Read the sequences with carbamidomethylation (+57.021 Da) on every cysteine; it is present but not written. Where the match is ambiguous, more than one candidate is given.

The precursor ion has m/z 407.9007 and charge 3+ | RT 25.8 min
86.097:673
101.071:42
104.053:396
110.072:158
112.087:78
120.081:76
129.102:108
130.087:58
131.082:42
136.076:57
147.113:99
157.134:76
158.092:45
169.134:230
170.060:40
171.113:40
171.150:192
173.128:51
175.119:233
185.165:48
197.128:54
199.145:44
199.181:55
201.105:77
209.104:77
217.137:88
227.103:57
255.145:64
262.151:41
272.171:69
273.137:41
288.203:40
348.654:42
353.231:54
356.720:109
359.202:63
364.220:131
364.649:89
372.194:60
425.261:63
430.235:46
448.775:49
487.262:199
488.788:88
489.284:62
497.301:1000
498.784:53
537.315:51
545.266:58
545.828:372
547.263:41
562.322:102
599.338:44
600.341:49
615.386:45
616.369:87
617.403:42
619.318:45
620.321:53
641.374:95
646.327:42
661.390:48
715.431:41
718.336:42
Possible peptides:
1. MPPVRPLAAGGR (prob. 90%)
Modified residues: none
Molecular formula: C53H92N18O13S
Calculated monoisotopic mass: 1220.6812 Da
Bond coverage: 5 of 11
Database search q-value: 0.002
From protein: Membrane protein insertase YidC (FRAAL6881, Q0RAN7)
Location: 259-270
Organism: Frankia alni
Marked peaks: imm(L/I) 86.097; imm(M) 104.053; imm(R-NH3) 112.087; y_1-NH3+ 158.092; PV-CO internal 169.134; y_1+ 175.119; PV internal 197.128; a_2+ 201.105; PVR internal 353.231; y_11+++ 364.220; y_9++ 448.775; y_10-NH3++ 488.788; y_10++ 497.301; y_11-NH3++ 537.315; y_11++ 545.828; y_7+ 641.374

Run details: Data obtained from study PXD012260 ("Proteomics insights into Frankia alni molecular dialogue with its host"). Taxonomy: Frankia alni ACN14a. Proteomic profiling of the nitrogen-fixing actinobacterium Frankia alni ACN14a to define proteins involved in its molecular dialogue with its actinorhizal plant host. Sample conditions: strain: ACN14a. Proteins were digested with trypsin. The data come from Q Exactive.